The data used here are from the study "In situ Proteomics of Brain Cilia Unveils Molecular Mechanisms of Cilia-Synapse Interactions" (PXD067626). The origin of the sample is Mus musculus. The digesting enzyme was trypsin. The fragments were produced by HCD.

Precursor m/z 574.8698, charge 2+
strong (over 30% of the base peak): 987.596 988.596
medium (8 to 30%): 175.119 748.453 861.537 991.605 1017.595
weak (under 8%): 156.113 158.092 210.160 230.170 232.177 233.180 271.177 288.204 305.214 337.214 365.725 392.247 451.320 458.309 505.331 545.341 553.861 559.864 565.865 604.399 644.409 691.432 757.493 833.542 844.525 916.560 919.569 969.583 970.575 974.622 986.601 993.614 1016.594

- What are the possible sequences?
  (+304.21)-SLVSGLIR (0.99)

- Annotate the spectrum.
  - y1-NH3, 158.092
- y1, 175.119
- y2-NH3, 271.177
- y2, 288.204
- intact tag, 305.214
- b1, 392.247
- y4, 458.309
- b2, 505.331
- y5, 545.341
- precursor-H2O++, 565.865
- b3, 604.399
- y6, 644.409
- b4, 691.432
- b5, 748.453
- y7, 757.493
- a6, 833.542
- b6, 861.537
- b7, 974.622

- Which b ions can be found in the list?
  b1, b2, b3, b4, b5, b6 and b7.